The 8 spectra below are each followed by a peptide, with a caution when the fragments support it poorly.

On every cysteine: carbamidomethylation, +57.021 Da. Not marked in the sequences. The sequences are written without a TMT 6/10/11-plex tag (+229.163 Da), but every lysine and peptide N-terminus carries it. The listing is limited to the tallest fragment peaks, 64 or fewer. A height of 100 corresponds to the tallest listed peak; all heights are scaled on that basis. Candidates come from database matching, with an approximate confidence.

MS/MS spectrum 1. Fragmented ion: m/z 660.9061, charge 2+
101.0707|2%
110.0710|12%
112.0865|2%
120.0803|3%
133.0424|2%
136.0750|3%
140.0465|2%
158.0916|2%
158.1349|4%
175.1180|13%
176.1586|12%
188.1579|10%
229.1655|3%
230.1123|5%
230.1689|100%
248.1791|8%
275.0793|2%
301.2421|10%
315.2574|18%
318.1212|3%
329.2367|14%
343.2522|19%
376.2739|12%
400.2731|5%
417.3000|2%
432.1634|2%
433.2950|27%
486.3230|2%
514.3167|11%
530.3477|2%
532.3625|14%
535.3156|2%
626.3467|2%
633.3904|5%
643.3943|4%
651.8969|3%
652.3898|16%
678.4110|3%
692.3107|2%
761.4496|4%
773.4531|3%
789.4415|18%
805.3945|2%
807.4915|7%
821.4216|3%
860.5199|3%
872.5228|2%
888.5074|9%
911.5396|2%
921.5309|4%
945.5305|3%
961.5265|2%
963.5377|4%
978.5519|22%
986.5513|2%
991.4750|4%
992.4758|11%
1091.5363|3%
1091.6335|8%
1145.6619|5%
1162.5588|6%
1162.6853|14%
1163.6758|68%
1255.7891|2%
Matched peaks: y1 +K (376.2739) | y2 +G (433.2950) | y3 +V (532.3625) | y5 +FQ (807.4915) | y6 +N (921.5309) | y7 +G (978.5519) | b1 +I (343.2522) | b2 +G (400.2731) | b3 +N (514.3167) | b5 +FQ (789.4415) | b6 +V (888.5074) | b7 +G (945.5305) | y4-NH3 (643.3943) | y7-NH3 (961.5265) | a1 (315.2574) | a3 (486.3230) | a5 (761.4496) | a6 (860.5199) | prec-H2O++ (651.8969) | prec-NH3++ (652.3898) | imm. Q (101.0707) | imm. F (120.0803) | intact tag (230.1689)
What it could be:
* IGNFQVGK [strong, 90%]
PTMs: only the fixed ones | Calculated mass: 1319.7967 Da | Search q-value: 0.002 | Residues the ladder does not order: F4-Q5

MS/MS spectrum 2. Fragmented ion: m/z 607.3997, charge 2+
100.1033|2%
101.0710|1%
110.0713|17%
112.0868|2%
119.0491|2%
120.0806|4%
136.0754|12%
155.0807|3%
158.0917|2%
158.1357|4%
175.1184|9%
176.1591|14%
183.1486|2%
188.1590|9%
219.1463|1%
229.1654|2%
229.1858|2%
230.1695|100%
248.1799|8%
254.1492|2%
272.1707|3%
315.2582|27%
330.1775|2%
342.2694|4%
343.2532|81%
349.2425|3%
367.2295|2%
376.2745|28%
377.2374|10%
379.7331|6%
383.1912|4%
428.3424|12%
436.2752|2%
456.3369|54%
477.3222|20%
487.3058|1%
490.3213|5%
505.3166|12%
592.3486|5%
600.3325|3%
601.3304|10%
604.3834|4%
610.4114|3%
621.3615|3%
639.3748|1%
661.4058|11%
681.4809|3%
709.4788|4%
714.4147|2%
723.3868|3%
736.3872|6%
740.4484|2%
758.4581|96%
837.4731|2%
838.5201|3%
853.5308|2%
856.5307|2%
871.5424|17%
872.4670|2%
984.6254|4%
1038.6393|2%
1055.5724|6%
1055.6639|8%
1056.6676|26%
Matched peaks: y1 +K (376.2745) | y2 +E (505.3166) | y3 +V (604.3834) | y4 +G (661.4058) | y5 +P (758.4581) | y5++ (379.7331) | y6 +L (871.5424) | y6++ (436.2752) | b1 +L (343.2532) | b2 +L (456.3369) | b4 +PG (610.4114) | b5 +V (709.4788) | b6 +E (838.5201) | y2-H2O (487.3058) | y5-H2O (740.4484) | y6-H2O (853.5308) | a1 (315.2582) | a2 (428.3424) | a5 (681.4809) | PG internal (155.0807) | PGV internal (254.1492) | PGVE internal (383.1912) | intact tag (230.1695)
What it could be:
* LLPGVEK [strong, 90%]
PTMs: only the fixed ones | Calculated mass: 1212.7848 Da | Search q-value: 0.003 | Residues the ladder does not order: none

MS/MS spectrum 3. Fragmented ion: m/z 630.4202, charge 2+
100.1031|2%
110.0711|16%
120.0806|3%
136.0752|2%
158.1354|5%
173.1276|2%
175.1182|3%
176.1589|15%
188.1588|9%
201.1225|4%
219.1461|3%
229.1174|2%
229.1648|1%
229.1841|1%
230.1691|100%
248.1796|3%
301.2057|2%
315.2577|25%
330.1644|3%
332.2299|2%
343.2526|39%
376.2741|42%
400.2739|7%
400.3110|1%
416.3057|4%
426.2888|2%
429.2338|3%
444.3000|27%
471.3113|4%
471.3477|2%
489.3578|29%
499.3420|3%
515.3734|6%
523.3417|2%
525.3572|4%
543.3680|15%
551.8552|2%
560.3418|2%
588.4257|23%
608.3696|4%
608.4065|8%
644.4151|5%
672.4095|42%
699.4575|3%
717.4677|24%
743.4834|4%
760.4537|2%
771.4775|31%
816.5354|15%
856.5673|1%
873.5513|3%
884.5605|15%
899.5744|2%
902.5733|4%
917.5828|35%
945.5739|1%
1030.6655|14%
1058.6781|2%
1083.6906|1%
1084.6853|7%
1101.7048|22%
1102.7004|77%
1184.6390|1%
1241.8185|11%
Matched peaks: y1 +K (376.2741) | y2 +L (489.3578) | y3 +V (588.4257) | y4 +E (717.4677) | y5 +V (816.5354) | y6 +T (917.5828) | b1 +L (343.2526) | b2 +T (444.3000) | b3 +V (543.3680) | b4 +E (672.4095) | b5 +V (771.4775) | b6 +L (884.5605) | y2-H2O (471.3477) | y4-H2O (699.4575) | y6-H2O (899.5744) | b2-H2O (426.2888) | b3-H2O (525.3572) | a1 (315.2577) | a2 (416.3057) | a3 (515.3734) | a4 (644.4151) | a5 (743.4834) | a6 (856.5673) | TV-CO internal (173.1276) | TV internal (201.1225) | VE internal (229.1174) | TVE internal (330.1644) | TVEV internal (429.2338) | intact tag (230.1691)
What it could be:
* LTVEVLK [strong, 95%]
PTMs: only the fixed ones | Calculated mass: 1258.8266 Da | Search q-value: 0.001 | Residues the ladder does not order: none

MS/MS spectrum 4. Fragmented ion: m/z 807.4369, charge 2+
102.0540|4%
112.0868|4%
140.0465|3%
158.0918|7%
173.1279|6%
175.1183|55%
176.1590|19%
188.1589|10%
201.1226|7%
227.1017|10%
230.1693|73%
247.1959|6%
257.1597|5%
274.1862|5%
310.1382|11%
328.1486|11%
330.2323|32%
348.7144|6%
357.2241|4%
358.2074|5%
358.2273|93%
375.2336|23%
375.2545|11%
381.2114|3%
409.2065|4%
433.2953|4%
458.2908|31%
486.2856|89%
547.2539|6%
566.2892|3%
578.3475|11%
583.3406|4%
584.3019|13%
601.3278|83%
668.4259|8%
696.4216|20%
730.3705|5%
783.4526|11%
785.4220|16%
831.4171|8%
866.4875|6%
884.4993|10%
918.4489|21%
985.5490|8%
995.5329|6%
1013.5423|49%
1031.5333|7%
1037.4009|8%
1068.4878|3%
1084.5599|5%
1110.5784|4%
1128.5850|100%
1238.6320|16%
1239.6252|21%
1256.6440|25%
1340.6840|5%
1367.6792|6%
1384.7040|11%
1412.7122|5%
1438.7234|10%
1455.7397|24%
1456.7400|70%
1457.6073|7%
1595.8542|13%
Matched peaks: nothing assigned
What it could be: unidentified

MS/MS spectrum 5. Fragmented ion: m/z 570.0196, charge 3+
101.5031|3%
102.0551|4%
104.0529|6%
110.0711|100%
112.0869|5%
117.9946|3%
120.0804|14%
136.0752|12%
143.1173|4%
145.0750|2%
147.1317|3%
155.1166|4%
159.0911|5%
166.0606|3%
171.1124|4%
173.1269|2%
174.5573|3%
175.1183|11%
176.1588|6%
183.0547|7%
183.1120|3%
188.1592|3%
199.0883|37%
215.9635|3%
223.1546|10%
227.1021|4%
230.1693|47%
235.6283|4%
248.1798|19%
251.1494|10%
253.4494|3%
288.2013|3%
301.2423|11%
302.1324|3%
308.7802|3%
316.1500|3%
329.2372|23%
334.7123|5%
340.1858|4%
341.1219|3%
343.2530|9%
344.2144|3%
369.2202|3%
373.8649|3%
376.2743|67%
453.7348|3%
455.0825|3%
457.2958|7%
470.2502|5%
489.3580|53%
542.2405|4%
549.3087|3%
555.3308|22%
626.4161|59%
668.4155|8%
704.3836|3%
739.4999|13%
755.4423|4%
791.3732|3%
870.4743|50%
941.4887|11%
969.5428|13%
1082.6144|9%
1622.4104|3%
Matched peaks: y1 +K (376.2743) | y2 +I (489.3580) | y3 +H (626.4161) | y4 +L (739.4999) | b1 +V (329.2372) | b3 +PE (555.3308) | b4 +I (668.4155) | b5 +S (755.4423) | b6 +D (870.4743) | b7 +V (969.5428) | a1 (301.2423) | LH-CO internal (223.1546) | PE internal (227.1021) | LH internal (251.1494) | SDV internal (302.1324) | ISD internal (316.1500) | PEI internal (340.1858) | PEISD internal (542.2405) | imm. E (102.0551) | imm. H (110.0711) | intact tag (230.1693)
What it could be:
* VPEISDVLHIK [very strong, 99%]
PTMs: only the fixed ones | Calculated mass: 1707.0337 Da | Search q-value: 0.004 | Residues the ladder does not order: P2-E3

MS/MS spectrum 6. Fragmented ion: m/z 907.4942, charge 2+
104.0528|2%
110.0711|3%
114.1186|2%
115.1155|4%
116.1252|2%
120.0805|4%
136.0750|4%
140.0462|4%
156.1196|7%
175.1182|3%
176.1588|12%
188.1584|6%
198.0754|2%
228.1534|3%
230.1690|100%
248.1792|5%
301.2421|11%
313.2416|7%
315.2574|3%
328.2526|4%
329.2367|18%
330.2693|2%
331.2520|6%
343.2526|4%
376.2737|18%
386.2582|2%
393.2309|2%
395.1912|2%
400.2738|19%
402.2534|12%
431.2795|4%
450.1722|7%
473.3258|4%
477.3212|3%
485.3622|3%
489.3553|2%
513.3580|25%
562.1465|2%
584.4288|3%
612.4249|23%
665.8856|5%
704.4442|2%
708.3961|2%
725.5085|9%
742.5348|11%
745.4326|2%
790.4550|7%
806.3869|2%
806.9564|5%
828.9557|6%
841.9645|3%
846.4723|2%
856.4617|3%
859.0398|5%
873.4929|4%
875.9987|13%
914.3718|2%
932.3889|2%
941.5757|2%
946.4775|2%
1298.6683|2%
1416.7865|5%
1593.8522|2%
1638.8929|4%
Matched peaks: nothing assigned
What it could be: no reliable match

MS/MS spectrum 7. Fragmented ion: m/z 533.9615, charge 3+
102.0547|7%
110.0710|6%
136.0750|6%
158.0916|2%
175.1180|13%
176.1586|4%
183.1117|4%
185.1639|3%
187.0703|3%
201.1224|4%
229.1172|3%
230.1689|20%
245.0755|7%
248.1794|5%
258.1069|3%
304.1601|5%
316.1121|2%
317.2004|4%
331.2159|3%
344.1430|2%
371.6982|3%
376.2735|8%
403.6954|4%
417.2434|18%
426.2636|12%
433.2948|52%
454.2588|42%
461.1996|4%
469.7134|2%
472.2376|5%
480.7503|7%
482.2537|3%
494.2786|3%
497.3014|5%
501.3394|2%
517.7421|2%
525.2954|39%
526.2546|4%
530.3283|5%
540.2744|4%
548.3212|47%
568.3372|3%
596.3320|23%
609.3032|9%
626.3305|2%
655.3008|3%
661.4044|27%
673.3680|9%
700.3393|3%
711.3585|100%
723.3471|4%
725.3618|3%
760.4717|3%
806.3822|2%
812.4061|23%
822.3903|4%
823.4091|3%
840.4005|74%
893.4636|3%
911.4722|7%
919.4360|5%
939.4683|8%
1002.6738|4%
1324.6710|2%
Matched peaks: y1 +K (376.2735) | y2 +G (433.2948) | y3 +D (548.3212) | y4 +L (661.4044) | y5 +V (760.4717) | b1 +S (317.2004) | b2 +H (454.2588) | b3 +A (525.2954) | b4 +A (596.3320) | b5 +D (711.3585) | b6 +E (840.4005) | b7 +V (939.4683) | b6-H2O (822.3903) | a2 (426.2636) | a3 (497.3014) | a4 (568.3372) | a6 (812.4061) | a7 (911.4722) | AD internal (187.0703) | EV-CO internal (201.1224) | EV internal (229.1172) | DE internal (245.0755) | AAD internal (258.1069) | ADE internal (316.1121) | DEV internal (344.1430) | imm. E (102.0547) | imm. H (110.0710) | intact tag (230.1689)
What it could be:
* SHAADEVLDGK [very strong, 99%]
PTMs: only the fixed ones | Calculated mass: 1598.8670 Da | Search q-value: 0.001 | Residues the ladder does not order: none

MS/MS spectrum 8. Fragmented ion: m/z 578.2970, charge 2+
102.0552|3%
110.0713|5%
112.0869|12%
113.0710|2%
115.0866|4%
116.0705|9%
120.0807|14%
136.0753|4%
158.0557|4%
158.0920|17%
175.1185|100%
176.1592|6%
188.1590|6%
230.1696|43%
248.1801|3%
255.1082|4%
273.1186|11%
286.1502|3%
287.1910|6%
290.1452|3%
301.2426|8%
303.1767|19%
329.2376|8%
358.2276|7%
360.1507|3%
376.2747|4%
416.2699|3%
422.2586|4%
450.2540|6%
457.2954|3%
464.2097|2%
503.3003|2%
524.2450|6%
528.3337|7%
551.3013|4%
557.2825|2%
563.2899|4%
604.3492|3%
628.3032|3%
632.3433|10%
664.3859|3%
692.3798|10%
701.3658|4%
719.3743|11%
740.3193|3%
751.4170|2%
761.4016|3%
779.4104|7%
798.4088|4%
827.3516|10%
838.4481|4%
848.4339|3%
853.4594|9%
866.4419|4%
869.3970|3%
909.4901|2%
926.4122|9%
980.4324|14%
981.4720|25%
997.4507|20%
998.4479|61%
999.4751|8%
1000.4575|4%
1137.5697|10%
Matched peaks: y1 +R (175.1185) | y2 +D (290.1452) | y4 +SF (524.2450) | y6 +SE (740.3193) | y7 +S (827.3516) | b1 +V (329.2376) | b2 +S (416.2699) | b3 +S (503.3003) | b4 +E (632.3433) | b5 +S (719.3743) | b6 +F (866.4419) | b7 +D (981.4720) | y1-NH3 (158.0920) | y2-NH3 (273.1186) | b5-H2O (701.3658) | b6-H2O (848.4339) | a1 (301.2426) | a4 (604.3492) | a6 (838.4481) | imm. E (102.0552) | imm. R-NH3 (112.0869) | imm. F (120.0807) | intact tag (230.1696)
What it could be:
* VSSESFDR [strong, 90%]
PTMs: only the fixed ones | Calculated mass: 1154.5771 Da | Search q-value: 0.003 | Residues the ladder does not order: none

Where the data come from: The specimen is from Nematostella vectensis. Digestion: trypsin. Instrument = Q Exactive.